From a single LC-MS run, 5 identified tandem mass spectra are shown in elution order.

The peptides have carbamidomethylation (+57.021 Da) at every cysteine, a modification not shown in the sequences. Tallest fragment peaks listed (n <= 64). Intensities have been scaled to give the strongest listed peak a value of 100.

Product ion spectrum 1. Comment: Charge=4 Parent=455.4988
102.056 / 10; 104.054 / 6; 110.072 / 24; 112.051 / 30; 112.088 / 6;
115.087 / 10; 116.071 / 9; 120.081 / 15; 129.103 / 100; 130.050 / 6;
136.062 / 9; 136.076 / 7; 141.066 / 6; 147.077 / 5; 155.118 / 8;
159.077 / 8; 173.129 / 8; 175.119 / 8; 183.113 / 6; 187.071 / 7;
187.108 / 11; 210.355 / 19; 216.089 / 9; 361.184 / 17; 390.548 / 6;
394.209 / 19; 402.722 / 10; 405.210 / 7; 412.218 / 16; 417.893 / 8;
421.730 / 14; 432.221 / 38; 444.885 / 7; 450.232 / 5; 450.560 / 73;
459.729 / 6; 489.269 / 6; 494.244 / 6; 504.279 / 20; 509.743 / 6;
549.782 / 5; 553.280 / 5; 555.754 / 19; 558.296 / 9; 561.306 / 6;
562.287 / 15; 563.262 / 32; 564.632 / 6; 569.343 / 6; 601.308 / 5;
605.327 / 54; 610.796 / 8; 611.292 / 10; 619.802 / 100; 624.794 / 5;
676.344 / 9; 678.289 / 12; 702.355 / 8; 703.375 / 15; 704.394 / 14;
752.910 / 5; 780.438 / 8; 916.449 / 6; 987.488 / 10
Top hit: KADVTSRDGGKVTVRTE, probable
Annotation:
102.056 / 10 [imm(E)]; 104.054 / 6 [none]; 110.072 / 24 [none]; 112.051 / 30 [none]; 112.088 / 6 [imm(R-NH3)];
115.087 / 10 [none]; 116.071 / 9 [none]; 120.081 / 15 [none]; 129.103 / 100 [none]; 130.050 / 6 [y1-H2O];
136.062 / 9 [none]; 136.076 / 7 [none]; 141.066 / 6 [none]; 147.077 / 5 [none]; 155.118 / 8 [none];
159.077 / 8 [none]; 173.129 / 8 [none]; 175.119 / 8 [none]; 183.113 / 6 [b2-NH3]; 187.071 / 7 [none];
187.108 / 11 [none]; 210.355 / 19 [none]; 216.089 / 9 [none]; 361.184 / 17 [none]; 390.548 / 6 [none];
394.209 / 19 [none]; 402.722 / 10 [none]; 405.210 / 7 [y3]; 412.218 / 16 [none]; 417.893 / 8 [none];
421.730 / 14 [none]; 432.221 / 38 [none]; 444.885 / 7 [none]; 450.232 / 5 [none]; 450.560 / 73 [none];
459.729 / 6 [none]; 489.269 / 6 [none]; 494.244 / 6 [b10 2+]; 504.279 / 20 [y4]; 509.743 / 6 [none];
549.782 / 5 [b11-NH3 2+]; 553.280 / 5 [none]; 555.754 / 19 [none]; 558.296 / 9 [b11 2+]; 561.306 / 6 [none];
562.287 / 15 [none]; 563.262 / 32 [none]; 564.632 / 6 [none]; 569.343 / 6 [none]; 601.308 / 5 [none];
605.327 / 54 [y5]; 610.796 / 8 [none]; 611.292 / 10 [none]; 619.802 / 100 [none]; 624.794 / 5 [none];
676.344 / 9 [none]; 678.289 / 12 [none]; 702.355 / 8 [none]; 703.375 / 15 [y13 2+]; 704.394 / 14 [y6];
752.910 / 5 [y14 2+]; 780.438 / 8 [none]; 916.449 / 6 [none]; 987.488 / 10 [b10]
Apparently also in the isolation window: KKRFEDMAARD, charge 3, m/z 456.24; its peaks: 361.184: y3, 432.221: y4, 563.262: y5, 678.289: y6

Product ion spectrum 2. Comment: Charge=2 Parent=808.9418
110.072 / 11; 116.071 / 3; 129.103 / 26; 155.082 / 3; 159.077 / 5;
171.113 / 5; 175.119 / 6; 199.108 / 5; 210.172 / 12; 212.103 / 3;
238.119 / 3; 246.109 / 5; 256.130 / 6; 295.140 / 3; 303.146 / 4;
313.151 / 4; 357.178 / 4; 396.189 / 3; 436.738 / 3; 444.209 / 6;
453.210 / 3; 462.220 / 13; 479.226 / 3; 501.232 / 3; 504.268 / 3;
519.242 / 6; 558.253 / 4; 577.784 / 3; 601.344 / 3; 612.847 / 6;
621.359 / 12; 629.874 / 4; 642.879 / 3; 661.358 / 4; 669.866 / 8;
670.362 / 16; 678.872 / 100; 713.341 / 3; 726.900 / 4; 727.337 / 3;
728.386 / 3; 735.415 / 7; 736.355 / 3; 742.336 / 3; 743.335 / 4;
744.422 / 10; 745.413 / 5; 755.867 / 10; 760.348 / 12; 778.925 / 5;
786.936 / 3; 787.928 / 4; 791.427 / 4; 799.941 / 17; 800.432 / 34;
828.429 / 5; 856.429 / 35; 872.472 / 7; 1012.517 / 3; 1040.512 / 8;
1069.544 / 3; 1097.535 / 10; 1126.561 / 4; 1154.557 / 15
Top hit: KGSTARRDQLKDLE, probable
Annotation:
110.072 / 11 [none]; 116.071 / 3 [none]; 129.103 / 26 [none]; 155.082 / 3 [none]; 159.077 / 5 [none];
171.113 / 5 [none]; 175.119 / 6 [none]; 199.108 / 5 [none]; 210.172 / 12 [none]; 212.103 / 3 [none];
238.119 / 3 [none]; 246.109 / 5 [int. GST]; 256.130 / 6 [b3-NH3]; 295.140 / 3 [none]; 303.146 / 4 [none];
313.151 / 4 [none]; 357.178 / 4 [b4-NH3]; 396.189 / 3 [none]; 436.738 / 3 [b8 2+]; 444.209 / 6 [none];
453.210 / 3 [none]; 462.220 / 13 [none]; 479.226 / 3 [none]; 501.232 / 3 [none]; 504.268 / 3 [y4];
519.242 / 6 [none]; 558.253 / 4 [none]; 577.784 / 3 [none]; 601.344 / 3 [b6]; 612.847 / 6 [b11-NH3 2+];
621.359 / 12 [b11 2+]; 629.874 / 4 [none]; 642.879 / 3 [none]; 661.358 / 4 [none]; 669.866 / 8 [b12-H2O 2+];
670.362 / 16 [b12-NH3 2+]; 678.872 / 100 [b12 2+]; 713.341 / 3 [none]; 726.900 / 4 [b13-NH3 2+]; 727.337 / 3 [none];
728.386 / 3 [y6-NH3]; 735.415 / 7 [b13 2+]; 736.355 / 3 [none]; 742.336 / 3 [none]; 743.335 / 4 [none];
744.422 / 10 [none]; 745.413 / 5 [y6]; 755.867 / 10 [none]; 760.348 / 12 [none]; 778.925 / 5 [none];
786.936 / 3 [none]; 787.928 / 4 [none]; 791.427 / 4 [none]; 799.941 / 17 [precursor-H2O 2+]; 800.432 / 34 [precursor-NH3 2+];
828.429 / 5 [none]; 856.429 / 35 [none]; 872.472 / 7 [b8]; 1012.517 / 3 [none]; 1040.512 / 8 [none];
1069.544 / 3 [none]; 1097.535 / 10 [none]; 1126.561 / 4 [none]; 1154.557 / 15 [none]

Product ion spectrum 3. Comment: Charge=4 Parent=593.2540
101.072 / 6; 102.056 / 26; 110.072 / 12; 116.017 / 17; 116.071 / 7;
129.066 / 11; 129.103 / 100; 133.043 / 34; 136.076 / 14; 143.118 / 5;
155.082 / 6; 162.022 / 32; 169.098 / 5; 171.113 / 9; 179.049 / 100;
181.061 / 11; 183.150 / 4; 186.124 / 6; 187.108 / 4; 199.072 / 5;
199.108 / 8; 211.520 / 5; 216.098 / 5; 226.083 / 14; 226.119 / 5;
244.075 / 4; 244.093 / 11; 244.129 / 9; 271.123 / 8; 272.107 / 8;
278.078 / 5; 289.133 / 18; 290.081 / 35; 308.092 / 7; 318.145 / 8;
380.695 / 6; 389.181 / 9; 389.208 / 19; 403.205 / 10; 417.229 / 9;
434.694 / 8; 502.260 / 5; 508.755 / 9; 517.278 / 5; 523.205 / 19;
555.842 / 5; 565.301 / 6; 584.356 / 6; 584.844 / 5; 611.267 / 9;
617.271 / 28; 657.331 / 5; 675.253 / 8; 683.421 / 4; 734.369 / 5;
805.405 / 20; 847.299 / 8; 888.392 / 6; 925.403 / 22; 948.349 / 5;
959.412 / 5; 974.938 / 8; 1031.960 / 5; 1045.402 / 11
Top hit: KCKPGYAPTGDGGRCEDVNEC, probable
Annotation:
101.072 / 6 [none]; 102.056 / 26 [imm(E)]; 110.072 / 12 [none]; 116.017 / 17 [none]; 116.071 / 7 [none];
129.066 / 11 [none]; 129.103 / 100 [none]; 133.043 / 34 [imm(C(cam))]; 136.076 / 14 [imm(Y)]; 143.118 / 5 [none];
155.082 / 6 [none]; 162.022 / 32 [none]; 169.098 / 5 [none]; 171.113 / 9 [none]; 179.049 / 100 [y1];
181.061 / 11 [none]; 183.150 / 4 [none]; 186.124 / 6 [none]; 187.108 / 4 [none]; 199.072 / 5 [none];
199.108 / 8 [none]; 211.520 / 5 [none]; 216.098 / 5 [none]; 226.083 / 14 [none]; 226.119 / 5 [none];
244.075 / 4 [none]; 244.093 / 11 [none]; 244.129 / 9 [none]; 271.123 / 8 [b2-H2O]; 272.107 / 8 [b2-NH3];
278.078 / 5 [none]; 289.133 / 18 [b2]; 290.081 / 35 [y2-H2O]; 308.092 / 7 [y2]; 318.145 / 8 [int. PGY];
380.695 / 6 [none]; 389.181 / 9 [int. PGYA]; 389.208 / 19 [none]; 403.205 / 10 [b7 2+]; 417.229 / 9 [b3];
434.694 / 8 [none]; 502.260 / 5 [b9 2+]; 508.755 / 9 [none]; 517.278 / 5 [none]; 523.205 / 19 [none];
555.842 / 5 [none]; 565.301 / 6 [none]; 584.356 / 6 [none]; 584.844 / 5 [none]; 611.267 / 9 [none];
617.271 / 28 [b17 3+]; 657.331 / 5 [none]; 675.253 / 8 [y12-H2O 2+]; 683.421 / 4 [none]; 734.369 / 5 [b6];
805.405 / 20 [b7]; 847.299 / 8 [none]; 888.392 / 6 [none]; 925.403 / 22 [b17 2+]; 948.349 / 5 [none];
959.412 / 5 [none]; 974.938 / 8 [b18 2+]; 1031.960 / 5 [b19 2+]; 1045.402 / 11 [none]

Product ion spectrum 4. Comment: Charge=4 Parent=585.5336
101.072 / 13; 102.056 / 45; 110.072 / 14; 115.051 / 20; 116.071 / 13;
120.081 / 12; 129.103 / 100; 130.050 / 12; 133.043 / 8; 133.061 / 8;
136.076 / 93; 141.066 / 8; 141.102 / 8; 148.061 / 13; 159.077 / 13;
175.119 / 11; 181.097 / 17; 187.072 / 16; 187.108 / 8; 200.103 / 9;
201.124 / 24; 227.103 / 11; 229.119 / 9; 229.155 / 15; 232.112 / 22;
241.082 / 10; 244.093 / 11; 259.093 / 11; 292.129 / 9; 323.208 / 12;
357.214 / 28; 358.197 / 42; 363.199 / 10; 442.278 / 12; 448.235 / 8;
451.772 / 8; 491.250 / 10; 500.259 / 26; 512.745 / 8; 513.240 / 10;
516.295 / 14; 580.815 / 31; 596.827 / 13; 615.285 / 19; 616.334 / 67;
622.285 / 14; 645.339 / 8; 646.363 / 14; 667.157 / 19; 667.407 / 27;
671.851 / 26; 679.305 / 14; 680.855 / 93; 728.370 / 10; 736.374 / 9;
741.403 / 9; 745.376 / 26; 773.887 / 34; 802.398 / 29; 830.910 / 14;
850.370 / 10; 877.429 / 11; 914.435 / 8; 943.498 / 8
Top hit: KYESGGGGGGEEAEEIKRRMQA, probable
Annotation:
101.072 / 13 [imm(Q)]; 102.056 / 45 [imm(E)]; 110.072 / 14 [none]; 115.051 / 20 [none]; 116.071 / 13 [none];
120.081 / 12 [none]; 129.103 / 100 [none]; 130.050 / 12 [none]; 133.043 / 8 [none]; 133.061 / 8 [none];
136.076 / 93 [imm(Y)]; 141.066 / 8 [none]; 141.102 / 8 [none]; 148.061 / 13 [none]; 159.077 / 13 [none];
175.119 / 11 [none]; 181.097 / 17 [none]; 187.072 / 16 [none]; 187.108 / 8 [none]; 200.103 / 9 [y2-H2O];
201.124 / 24 [none]; 227.103 / 11 [none]; 229.119 / 9 [none]; 229.155 / 15 [none]; 232.112 / 22 [none];
241.082 / 10 [none]; 244.093 / 11 [int. GGE]; 259.093 / 11 [none]; 292.129 / 9 [none]; 323.208 / 12 [none];
357.214 / 28 [none]; 358.197 / 42 [none]; 363.199 / 10 [none]; 442.278 / 12 [none]; 448.235 / 8 [none];
451.772 / 8 [y7 2+]; 491.250 / 10 [none]; 500.259 / 26 [none]; 512.745 / 8 [y20 4+]; 513.240 / 10 [none];
516.295 / 14 [y8 2+]; 580.815 / 31 [y9 2+]; 596.827 / 13 [none]; 615.285 / 19 [none]; 616.334 / 67 [y10 2+];
622.285 / 14 [b6]; 645.339 / 8 [none]; 646.363 / 14 [none]; 667.157 / 19 [none]; 667.407 / 27 [none];
671.851 / 26 [y11-H2O 2+]; 679.305 / 14 [b7]; 680.855 / 93 [y11 2+]; 728.370 / 10 [none]; 736.374 / 9 [y12-H2O 2+];
741.403 / 9 [none]; 745.376 / 26 [y12 2+]; 773.887 / 34 [y13 2+]; 802.398 / 29 [y14 2+]; 830.910 / 14 [y15 2+];
850.370 / 10 [b10]; 877.429 / 11 [none]; 914.435 / 8 [none]; 943.498 / 8 [none]

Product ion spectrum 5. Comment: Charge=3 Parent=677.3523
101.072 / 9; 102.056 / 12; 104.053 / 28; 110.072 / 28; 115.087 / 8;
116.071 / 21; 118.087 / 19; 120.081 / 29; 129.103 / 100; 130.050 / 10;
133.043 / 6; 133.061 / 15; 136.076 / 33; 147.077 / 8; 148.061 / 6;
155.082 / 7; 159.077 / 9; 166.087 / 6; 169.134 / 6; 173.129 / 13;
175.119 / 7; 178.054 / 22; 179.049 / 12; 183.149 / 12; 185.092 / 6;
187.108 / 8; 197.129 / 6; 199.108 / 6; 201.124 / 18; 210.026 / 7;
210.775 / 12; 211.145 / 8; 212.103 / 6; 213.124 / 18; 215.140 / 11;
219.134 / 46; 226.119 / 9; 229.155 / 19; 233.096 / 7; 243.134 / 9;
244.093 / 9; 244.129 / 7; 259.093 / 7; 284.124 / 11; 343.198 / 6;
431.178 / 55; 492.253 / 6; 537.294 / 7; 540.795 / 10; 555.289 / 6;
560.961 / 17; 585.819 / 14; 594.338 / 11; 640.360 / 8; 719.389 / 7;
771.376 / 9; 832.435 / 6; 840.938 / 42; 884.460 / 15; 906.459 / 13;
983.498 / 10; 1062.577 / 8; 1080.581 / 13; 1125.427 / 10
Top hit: KDAANRDLPVKAASAGDMTV, probable
Annotation:
101.072 / 9 [none]; 102.056 / 12 [none]; 104.053 / 28 [imm(M)]; 110.072 / 28 [none]; 115.087 / 8 [none];
116.071 / 21 [none]; 118.087 / 19 [y1]; 120.081 / 29 [none]; 129.103 / 100 [none]; 130.050 / 10 [none];
133.043 / 6 [none]; 133.061 / 15 [none]; 136.076 / 33 [none]; 147.077 / 8 [none]; 148.061 / 6 [none];
155.082 / 7 [none]; 159.077 / 9 [none]; 166.087 / 6 [none]; 169.134 / 6 [none]; 173.129 / 13 [none];
175.119 / 7 [none]; 178.054 / 22 [none]; 179.049 / 12 [none]; 183.149 / 12 [none]; 185.092 / 6 [b4-NH3 2+];
187.108 / 8 [none]; 197.129 / 6 [none]; 199.108 / 6 [none]; 201.124 / 18 [y2-H2O]; 210.026 / 7 [none];
210.775 / 12 [none]; 211.145 / 8 [none]; 212.103 / 6 [none]; 213.124 / 18 [none]; 215.140 / 11 [none];
219.134 / 46 [y2]; 226.119 / 9 [b2-H2O]; 229.155 / 19 [none]; 233.096 / 7 [none]; 243.134 / 9 [none];
244.093 / 9 [int. AGD]; 244.129 / 7 [b2]; 259.093 / 7 [none]; 284.124 / 11 [none]; 343.198 / 6 [none];
431.178 / 55 [none]; 492.253 / 6 [none]; 537.294 / 7 [none]; 540.795 / 10 [b10 2+]; 555.289 / 6 [none];
560.961 / 17 [none]; 585.819 / 14 [none]; 594.338 / 11 [none]; 640.360 / 8 [b12 2+]; 719.389 / 7 [b14 2+];
771.376 / 9 [b7]; 832.435 / 6 [none]; 840.938 / 42 [b17 2+]; 884.460 / 15 [b8]; 906.459 / 13 [b18 2+];
983.498 / 10 [none]; 1062.577 / 8 [b10-H2O]; 1080.581 / 13 [b10]; 1125.427 / 10 [none]

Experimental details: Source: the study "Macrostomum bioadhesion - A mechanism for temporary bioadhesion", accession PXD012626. The sample was prepared from Macrostomum lignano. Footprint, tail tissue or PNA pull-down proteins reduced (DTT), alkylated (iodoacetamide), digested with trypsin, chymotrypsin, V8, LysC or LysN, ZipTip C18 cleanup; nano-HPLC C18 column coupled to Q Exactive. Experimental condition: strain: DV1; material: tail tissue; extract: deglycosylated. Enzyme: Lys-N. These are HCD spectra acquired on Q Exactive.